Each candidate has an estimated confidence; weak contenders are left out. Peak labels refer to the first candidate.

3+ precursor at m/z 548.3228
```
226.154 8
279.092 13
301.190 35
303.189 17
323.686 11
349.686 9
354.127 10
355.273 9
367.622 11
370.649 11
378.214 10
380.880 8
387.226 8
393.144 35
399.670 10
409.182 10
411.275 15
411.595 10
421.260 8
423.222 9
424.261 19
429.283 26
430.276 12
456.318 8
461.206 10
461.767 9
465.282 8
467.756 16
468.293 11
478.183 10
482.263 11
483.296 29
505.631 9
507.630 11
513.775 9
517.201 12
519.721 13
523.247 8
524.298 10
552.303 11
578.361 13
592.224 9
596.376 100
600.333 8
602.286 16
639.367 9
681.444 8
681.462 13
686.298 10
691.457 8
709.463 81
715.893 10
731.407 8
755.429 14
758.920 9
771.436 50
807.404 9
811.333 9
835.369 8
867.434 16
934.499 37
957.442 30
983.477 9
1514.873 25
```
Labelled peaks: 301.190 y3+ +PGK, 429.283 y4+ +K, 771.436 y7+ +DNL, 934.499 y8+ +Y, 467.756 y8++, 524.298 y9++ +L, 1514.873 y14+, 226.154 b2+ +KP, 483.296 b5+ +VGT, 596.376 b6+ +L, 709.463 b7+ +L, 411.275 y4-H2O+, 465.282 b5-H2O+, 578.361 b6-H2O+, 691.457 b7-H2O+, 393.144 int YDN
Possible sequences: {"KPVGTLLYDNLKPGK": 0.99}
PTMs: none; Chemical formula: C76H127N19O21; Calculated monoisotopic mass: 1641.9454 Da; Precursor error: +0.7 ppm; Bond coverage: 8 of 14; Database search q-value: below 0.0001; Protein match: ferredoxin--NADP(+) reductase (fpr, Q57F28); Protein positions: 95-109; Taxon: Brucella abortus; Measured neutral mass: 1641.947 Da

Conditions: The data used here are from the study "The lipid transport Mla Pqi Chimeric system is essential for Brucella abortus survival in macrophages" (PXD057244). Origin (species): Brucella abortus. Sample details: material: cell lysate; extract: Strep-tag affinity pull-down of MpcA (MagStrep XT beads). Digestion enzyme: trypsin. Recorded on timsTOF Pro.